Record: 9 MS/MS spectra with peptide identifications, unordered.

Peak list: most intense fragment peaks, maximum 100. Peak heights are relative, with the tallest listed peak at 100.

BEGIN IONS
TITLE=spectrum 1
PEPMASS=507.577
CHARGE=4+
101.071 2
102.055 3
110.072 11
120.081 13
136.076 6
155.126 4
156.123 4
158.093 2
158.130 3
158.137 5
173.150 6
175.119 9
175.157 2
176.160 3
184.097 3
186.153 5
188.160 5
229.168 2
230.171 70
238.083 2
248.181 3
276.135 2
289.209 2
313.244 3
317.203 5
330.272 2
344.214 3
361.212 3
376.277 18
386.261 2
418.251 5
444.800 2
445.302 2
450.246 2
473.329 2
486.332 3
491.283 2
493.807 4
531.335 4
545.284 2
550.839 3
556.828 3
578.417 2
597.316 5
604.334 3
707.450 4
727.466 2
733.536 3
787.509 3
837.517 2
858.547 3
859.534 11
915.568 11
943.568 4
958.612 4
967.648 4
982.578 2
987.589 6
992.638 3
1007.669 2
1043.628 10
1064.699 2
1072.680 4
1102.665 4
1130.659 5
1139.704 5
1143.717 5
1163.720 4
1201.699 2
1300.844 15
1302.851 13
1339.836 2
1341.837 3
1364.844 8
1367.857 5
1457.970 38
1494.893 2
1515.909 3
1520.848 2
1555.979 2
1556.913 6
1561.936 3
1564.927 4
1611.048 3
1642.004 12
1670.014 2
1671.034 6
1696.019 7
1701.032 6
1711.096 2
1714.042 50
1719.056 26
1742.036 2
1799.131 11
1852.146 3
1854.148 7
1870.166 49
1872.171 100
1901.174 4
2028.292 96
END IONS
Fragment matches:
ion	m/z
y1 +K(tmt)	376.277
y2 +K(tmt)	733.536
y4 +QM	992.638
y5 +F	1139.704
y8 +TIK(tmt)	1711.096
b1 +(tmt)-S	317.203
b2 +T	418.251
b3 +I	531.335
b4²⁺ +K(tmt)	444.800
b6 +FQ	1163.720
a1	289.209
Imm-Q	101.071
Imm-F	120.081
tag ion	230.171
b4²⁺ M+1	445.302
First choice: (tmt)-STIK(tmt)FQMK(tmt)K(tmt) (confidence 0.90)
PTMs: a TMT 6/10/11-plex tag on the N-terminus, a TMT 6/10/11-plex tag on K4, a TMT 6/10/11-plex tag on K8 and a TMT 6/10/11-plex tag on K9 | Monoisotopic mass: 2026.2784 Da | Protein: Large ribosomal subunit protein uL1 (RPL10A, P62906) | Stretches of unproven order: none

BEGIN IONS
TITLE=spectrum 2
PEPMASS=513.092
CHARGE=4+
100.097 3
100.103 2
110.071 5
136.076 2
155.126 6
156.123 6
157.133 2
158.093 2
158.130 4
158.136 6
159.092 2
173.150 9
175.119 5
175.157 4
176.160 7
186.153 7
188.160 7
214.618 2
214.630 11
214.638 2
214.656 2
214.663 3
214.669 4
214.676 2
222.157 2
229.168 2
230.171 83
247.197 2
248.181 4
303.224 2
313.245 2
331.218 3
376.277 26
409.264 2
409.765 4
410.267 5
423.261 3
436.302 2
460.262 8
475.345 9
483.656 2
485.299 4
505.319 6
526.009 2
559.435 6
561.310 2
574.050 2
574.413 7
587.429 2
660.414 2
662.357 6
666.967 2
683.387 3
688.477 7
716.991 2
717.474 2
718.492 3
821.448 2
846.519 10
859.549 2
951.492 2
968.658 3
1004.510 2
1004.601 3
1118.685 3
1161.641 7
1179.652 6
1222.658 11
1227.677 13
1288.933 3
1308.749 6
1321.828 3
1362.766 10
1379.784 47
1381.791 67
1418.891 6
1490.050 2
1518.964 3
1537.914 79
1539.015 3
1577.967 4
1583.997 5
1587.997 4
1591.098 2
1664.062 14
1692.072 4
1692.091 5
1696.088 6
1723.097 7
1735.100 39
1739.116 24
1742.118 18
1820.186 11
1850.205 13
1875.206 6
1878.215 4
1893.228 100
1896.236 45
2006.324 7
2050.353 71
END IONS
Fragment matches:
ion	m/z
y1 +K(tmt)	376.277
y2 +V	475.345
y3 +V	574.413
y5 +K(tmt)K(tmt)	1288.933
b1 +(tmt)-T	331.218
b2 +E	460.262
b3 +T	561.310
b4 +T	662.357
b6 +VK(tmt)	1118.685
a1	303.224
tag ion	230.171
First choice: (tmt)-TETTVK(tmt)K(tmt)VVK(tmt) (confidence 0.90)
PTMs: a TMT 6/10/11-plex tag on the N-terminus, a TMT 6/10/11-plex tag on K6, a TMT 6/10/11-plex tag on K7 and a TMT 6/10/11-plex tag on K10 | Monoisotopic mass: 2048.3381 Da | Protein: Catenin delta-1 (CTNND1, O60716) | Stretches of unproven order: none

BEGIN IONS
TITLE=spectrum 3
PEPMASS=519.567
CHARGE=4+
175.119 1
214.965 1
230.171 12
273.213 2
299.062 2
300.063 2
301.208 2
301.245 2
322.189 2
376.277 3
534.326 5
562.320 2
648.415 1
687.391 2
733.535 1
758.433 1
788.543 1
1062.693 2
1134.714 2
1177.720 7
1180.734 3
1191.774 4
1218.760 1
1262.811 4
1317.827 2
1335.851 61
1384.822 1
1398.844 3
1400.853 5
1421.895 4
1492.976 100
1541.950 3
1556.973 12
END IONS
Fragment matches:
ion	m/z
y1 +K(tmt)	376.277
y7	1218.760
y8 +V	1317.827
b4	687.391
b5 +A	758.433
tag ion	230.171
First choice: (tmt)-LTQDAVAK(tmt)ANQTK(tmt) (confidence 0.90)
PTMs: a TMT 6/10/11-plex tag on the N-terminus, a TMT 6/10/11-plex tag on K8 and a TMT 6/10/11-plex tag on K13 | Monoisotopic mass: 2074.2355 Da | Protein: RNA transcription, translation and transport factor protein (RTRAF, Q9Y224) | Stretches of unproven order: L1-D4, A7-T12

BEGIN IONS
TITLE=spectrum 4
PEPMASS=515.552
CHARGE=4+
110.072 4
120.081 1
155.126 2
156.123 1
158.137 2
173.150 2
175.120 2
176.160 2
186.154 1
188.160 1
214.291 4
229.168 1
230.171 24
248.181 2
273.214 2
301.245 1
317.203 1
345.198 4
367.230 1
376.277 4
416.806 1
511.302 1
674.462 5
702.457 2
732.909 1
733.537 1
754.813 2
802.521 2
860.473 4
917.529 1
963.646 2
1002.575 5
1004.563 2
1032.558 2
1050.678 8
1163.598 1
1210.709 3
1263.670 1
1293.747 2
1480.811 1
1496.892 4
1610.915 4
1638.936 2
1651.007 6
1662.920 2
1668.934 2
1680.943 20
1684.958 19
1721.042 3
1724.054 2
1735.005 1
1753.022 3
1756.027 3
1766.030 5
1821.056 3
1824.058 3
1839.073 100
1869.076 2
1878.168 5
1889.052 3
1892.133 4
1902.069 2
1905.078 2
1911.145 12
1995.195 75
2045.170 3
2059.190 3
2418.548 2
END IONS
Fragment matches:
ion	m/z
y1 +K(tmt)	376.277
y2 +K(tmt)	733.537
y3²⁺ +V	416.806
y4 +M	963.646
y5 +S	1050.678
y6 +C(cam)	1210.709
b1 +(tmt)-D	345.198
b2 +K(tmt)	702.457
y7-CH4SO	1293.747
y8-CH4SO	1651.007
b5-CH4SO	1032.558
b6-CH4SO	1163.598
a1	317.203
a2	674.462
p-NH3⁴⁺	511.302
p	2059.190
tag ion	230.171
First choice: (tmt)-DK(tmt)M(ox)C(cam)SMVK(tmt)K(tmt) (confidence 0.90)
PTMs: a TMT 6/10/11-plex tag on the N-terminus, a TMT 6/10/11-plex tag on K2, oxidation on M3, carbamidomethylation on C4, a TMT 6/10/11-plex tag on K8 and a TMT 6/10/11-plex tag on K9 | Monoisotopic mass: 2058.1811 Da | Protein: Small ribosomal subunit protein eS1 (RPS3A, P61247) | Stretches of unproven order: none

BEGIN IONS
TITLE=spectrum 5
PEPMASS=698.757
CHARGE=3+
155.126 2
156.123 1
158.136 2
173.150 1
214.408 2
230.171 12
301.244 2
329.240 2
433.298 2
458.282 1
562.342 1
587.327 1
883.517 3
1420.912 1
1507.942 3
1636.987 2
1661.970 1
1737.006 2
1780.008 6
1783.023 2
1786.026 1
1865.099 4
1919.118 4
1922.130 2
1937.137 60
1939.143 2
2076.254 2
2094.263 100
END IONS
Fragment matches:
ion	m/z
y2 +GK(tmt)	433.298
y3 +E	562.342
y7	1420.912
y8 +S	1507.942
y9 +E	1636.987
y10²⁺ +E	883.517
b1 +(tmt)-V	329.240
b2 +E	458.282
b3 +E	587.327
b9	1661.970
a1	301.244
p	2094.263
tag ion	230.171
First choice: (tmt)-VEESGSK(tmt)K(tmt)EGK(tmt) (confidence 0.90)
PTMs: a TMT 6/10/11-plex tag on the N-terminus, a TMT 6/10/11-plex tag on K7, a TMT 6/10/11-plex tag on K8 and a TMT 6/10/11-plex tag on K11 | Monoisotopic mass: 2093.2504 Da | Protein: Pre-B-cell leukemia transcription factor-interacting protein 1 (PBXIP1, Q96AQ6) | Stretches of unproven order: G5-K8, G10-K11

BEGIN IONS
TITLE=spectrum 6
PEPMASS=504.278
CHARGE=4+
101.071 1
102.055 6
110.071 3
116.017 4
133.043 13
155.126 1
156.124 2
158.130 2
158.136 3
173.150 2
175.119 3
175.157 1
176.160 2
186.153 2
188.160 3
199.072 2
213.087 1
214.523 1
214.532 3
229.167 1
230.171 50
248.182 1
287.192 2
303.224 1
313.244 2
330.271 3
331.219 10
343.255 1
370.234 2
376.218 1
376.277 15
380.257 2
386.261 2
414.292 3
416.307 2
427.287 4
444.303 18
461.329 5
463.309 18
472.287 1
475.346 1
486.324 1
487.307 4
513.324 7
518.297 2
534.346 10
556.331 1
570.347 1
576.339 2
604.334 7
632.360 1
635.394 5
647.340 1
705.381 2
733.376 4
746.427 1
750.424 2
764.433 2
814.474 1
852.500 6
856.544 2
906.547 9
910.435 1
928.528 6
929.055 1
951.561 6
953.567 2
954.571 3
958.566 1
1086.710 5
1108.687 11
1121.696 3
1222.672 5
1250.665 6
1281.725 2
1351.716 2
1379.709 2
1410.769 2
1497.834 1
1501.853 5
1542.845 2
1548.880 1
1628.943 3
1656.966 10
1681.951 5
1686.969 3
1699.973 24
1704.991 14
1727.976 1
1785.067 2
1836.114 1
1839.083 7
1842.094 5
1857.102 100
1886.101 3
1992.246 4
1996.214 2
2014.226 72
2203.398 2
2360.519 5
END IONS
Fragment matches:
ion	m/z
y1 +K(tmt)	376.277
y2 +S	463.309
y3 +A	534.346
y4 +T	635.394
y5 +E	764.433
y6 +K(tmt)	1121.696
y7 +C(cam)	1281.725
y8 +E	1410.769
b1 +(tmt)-T	331.219
b2 +L	444.303
b3 +C(cam)	604.334
b4 +E	733.376
b6 +C(cam)K(tmt)	1250.665
b7 +E	1379.709
y5-H2O	746.427
y7-H2O²⁺	632.360
a1	303.224
a2	416.307
a3	576.339
a4	705.381
a6	1222.672
a7	1351.716
Imm-E	102.055
Imm-C(cam)	133.043
tag ion	230.171
First choice: (tmt)-TLC(cam)EC(cam)K(tmt)ETASK(tmt) (confidence 0.99)
PTMs: a TMT 6/10/11-plex tag on the N-terminus, carbamidomethylation on C3, carbamidomethylation on C5, a TMT 6/10/11-plex tag on K6 and a TMT 6/10/11-plex tag on K11 | Monoisotopic mass: 2013.0843 Da | Protein: E3 ubiquitin-protein ligase RNF213 (RNF213, Q63HN8) | Stretches of unproven order: none

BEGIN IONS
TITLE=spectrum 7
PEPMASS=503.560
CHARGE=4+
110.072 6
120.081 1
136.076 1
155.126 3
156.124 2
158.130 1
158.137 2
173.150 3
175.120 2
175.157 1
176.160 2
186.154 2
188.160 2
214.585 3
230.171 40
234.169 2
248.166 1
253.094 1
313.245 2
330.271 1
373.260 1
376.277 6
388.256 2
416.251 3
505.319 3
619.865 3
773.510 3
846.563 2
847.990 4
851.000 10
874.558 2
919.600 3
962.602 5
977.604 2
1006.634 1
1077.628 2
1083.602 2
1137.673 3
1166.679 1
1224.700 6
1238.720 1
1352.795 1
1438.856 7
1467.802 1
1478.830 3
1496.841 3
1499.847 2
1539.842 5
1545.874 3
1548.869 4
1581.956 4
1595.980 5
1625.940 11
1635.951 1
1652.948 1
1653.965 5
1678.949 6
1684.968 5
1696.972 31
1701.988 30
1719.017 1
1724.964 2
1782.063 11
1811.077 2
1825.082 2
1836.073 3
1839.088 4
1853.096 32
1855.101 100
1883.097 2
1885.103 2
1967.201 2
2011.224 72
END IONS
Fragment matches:
ion	m/z
y1 +K(tmt)	376.277
y2 +E	505.319
y4 +GK(tmt)	919.600
y5 +S	1006.634
y6 +M	1137.673
y7 +T	1238.720
y7²⁺	619.865
y8 +K(tmt)	1595.980
b1 +(tmt)-W	416.251
b2 +K(tmt)	773.510
b3 +T	874.558
b8	1635.951
a1	388.256
a3	846.563
p	2011.224
tag ion	230.171
First choice: (tmt)-WK(tmt)TMSGK(tmt)EK(tmt) (confidence 0.90)
PTMs: a TMT 6/10/11-plex tag on the N-terminus, a TMT 6/10/11-plex tag on K2, a TMT 6/10/11-plex tag on K7 and a TMT 6/10/11-plex tag on K9 | Monoisotopic mass: 2010.2107 Da | Protein: High mobility group protein B3 (HMGB3, O15347) | Stretches of unproven order: G6-K7

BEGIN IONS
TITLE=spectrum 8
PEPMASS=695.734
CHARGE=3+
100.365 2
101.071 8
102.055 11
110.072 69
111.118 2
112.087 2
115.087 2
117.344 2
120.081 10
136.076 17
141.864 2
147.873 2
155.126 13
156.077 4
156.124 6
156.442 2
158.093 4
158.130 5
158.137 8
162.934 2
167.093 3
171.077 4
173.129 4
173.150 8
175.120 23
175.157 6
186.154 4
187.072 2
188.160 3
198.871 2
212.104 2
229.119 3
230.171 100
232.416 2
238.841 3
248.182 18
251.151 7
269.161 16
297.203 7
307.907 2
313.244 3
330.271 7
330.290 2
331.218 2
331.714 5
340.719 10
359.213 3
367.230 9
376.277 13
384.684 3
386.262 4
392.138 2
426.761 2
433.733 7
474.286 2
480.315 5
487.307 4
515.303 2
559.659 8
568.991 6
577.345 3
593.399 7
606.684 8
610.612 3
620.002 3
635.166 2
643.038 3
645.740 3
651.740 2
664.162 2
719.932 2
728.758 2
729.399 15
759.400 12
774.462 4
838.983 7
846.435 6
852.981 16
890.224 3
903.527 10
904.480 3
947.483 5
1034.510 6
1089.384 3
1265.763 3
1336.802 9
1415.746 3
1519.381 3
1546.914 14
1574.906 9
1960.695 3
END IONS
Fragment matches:
ion	m/z
y2 +HL	269.161
b1 +(tmt)-E	359.213
b4 +QLE	729.399
b5²⁺ +H	433.733
b7 +IK(tmt)	1336.802
b9 +TH	1574.906
y2-H2O	251.151
a1	331.218
a9	1546.914
Imm-Q	101.071
Imm-E	102.055
Imm-H	110.072
tag ion	230.171
First choice: (tmt)-EQLEHIK(tmt)THELHL (confidence 0.98)
PTMs: a TMT 6/10/11-plex tag on the N-terminus and a TMT 6/10/11-plex tag on K7 | Monoisotopic mass: 2084.1784 Da | Protein: Tyrosine-protein kinase CSK (CSK, P41240) | Stretches of unproven order: Q2-E4, I6-K7, T8-H9, E10-L11, H12-L13

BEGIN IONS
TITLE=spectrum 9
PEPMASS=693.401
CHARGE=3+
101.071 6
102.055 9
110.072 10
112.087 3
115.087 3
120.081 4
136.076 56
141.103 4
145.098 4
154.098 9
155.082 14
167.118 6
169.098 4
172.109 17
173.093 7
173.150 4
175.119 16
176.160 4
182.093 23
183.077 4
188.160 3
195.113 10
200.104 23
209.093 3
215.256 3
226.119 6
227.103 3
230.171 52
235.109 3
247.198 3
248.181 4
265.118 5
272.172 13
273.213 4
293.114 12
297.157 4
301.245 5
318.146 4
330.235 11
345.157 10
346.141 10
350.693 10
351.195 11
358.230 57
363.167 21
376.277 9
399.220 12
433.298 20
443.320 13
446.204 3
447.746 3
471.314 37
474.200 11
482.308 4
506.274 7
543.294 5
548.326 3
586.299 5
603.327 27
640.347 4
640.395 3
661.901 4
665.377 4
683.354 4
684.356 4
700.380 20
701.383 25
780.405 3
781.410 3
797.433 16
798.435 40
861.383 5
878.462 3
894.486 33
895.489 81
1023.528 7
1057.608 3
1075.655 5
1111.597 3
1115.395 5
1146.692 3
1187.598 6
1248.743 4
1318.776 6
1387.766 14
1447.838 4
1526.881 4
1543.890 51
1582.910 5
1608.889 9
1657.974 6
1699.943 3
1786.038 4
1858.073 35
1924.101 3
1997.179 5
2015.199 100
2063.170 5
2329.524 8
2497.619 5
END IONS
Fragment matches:
ion	m/z
y1 +K(tmt)	376.277
y2 +G	433.298
y3 +D	548.326
b1 +(tmt)-Q	358.230
b2 +I	471.314
y6-CH4SO	1075.655
y7-CH4SO	1146.692
y9-CH4SO	1318.776
y11-CH4SO	1543.890
a1	330.235
a2	443.320
Imm-Q	101.071
tag ion	230.171
First choice: (tmt)-QIPQATASM(ox)K(tmt)DGK(tmt) (confidence 0.90)
PTMs: a TMT 6/10/11-plex tag on the N-terminus, oxidation on M9, a TMT 6/10/11-plex tag on K10 and a TMT 6/10/11-plex tag on K13 | Monoisotopic mass: 2077.1810 Da | Protein: D-3-phosphoglycerate dehydrogenase (PHGDH, O43175) | Stretches of unproven order: P3-K10

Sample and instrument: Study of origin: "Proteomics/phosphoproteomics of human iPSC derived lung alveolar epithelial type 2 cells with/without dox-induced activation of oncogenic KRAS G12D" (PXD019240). This one is from Homo sapiens. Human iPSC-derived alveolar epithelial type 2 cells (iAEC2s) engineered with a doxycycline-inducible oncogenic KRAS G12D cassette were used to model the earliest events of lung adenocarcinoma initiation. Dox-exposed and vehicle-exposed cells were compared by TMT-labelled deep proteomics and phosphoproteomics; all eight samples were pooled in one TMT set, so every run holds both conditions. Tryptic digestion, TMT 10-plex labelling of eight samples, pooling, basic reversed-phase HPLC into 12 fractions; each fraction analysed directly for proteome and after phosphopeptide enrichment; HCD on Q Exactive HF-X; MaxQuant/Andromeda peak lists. Digestion: trypsin. The instrument in this experiment was Q Exactive HF-X. Peaks come from MaxQuant's processed lists, in which most multiply charged fragments are given as 1+.